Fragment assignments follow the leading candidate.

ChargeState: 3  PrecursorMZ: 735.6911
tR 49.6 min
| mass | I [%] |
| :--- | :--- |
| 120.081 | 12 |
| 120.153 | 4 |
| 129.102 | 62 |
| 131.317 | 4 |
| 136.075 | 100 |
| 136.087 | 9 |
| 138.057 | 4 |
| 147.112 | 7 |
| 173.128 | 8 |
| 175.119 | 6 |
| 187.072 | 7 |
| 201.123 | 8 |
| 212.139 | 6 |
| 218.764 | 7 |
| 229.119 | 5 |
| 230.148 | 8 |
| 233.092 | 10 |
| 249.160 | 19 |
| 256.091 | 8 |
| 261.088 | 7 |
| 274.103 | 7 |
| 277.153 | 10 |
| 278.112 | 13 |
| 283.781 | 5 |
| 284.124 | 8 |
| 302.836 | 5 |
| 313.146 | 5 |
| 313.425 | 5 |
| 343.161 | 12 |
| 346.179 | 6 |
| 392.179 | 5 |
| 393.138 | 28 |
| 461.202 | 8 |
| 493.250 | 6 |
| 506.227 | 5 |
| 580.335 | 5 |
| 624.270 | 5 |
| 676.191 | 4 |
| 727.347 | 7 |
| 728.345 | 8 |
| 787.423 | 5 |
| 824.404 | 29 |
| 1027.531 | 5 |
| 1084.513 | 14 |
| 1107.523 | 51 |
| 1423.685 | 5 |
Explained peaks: 175.12 (y1 +R), 346.18 (y3 +GN), 493.25 (y4 +F), 727.35 (y6 +AY), 824.40 (y7 +P), 1107.52 (y10 +PGE), 1423.69 (y13 +STK), 278.11 (b2 +YN), 393.14 (b3 +D), 506.23 (b4 +L), 261.09 (b2-NH3), 173.13 (internal LS-CO), 187.07 (internal GE), 201.12 (internal LS), 212.14 (internal TK-H2O), 229.12 (internal DL), 230.15 (internal TK), 249.16 (internal LY-CO), 277.15 (internal LY), 284.12 (internal PGE), 343.16 (internal NDL), 392.18 (internal DLY), 461.20 (internal EPAY), 120.08 (imm F), 136.08 (imm Y)
Proposed peptides:
1) YNDLYLSTKPGEPAYFGNR 99%
Mods: none
Theoretical neutral mass: 2204.0538 Da
Error: -1.1 ppm
Matched intensity: 67%
Cleavages seen: 10 of 18
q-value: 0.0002
Observed mass: 2204.051 Da
Stretches of unproven order: Y1-N2, Y5-L6, S7-K9, P10-E12, A14-Y15, G17-N18

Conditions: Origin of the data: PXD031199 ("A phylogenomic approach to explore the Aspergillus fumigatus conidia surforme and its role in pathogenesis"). Sample conditions: material: conidial surface peptides (trypsin shaving); medium: potato dextrose agar. The digest was prepared with trypsin. What were the spectra measured on? Q Exactive HF.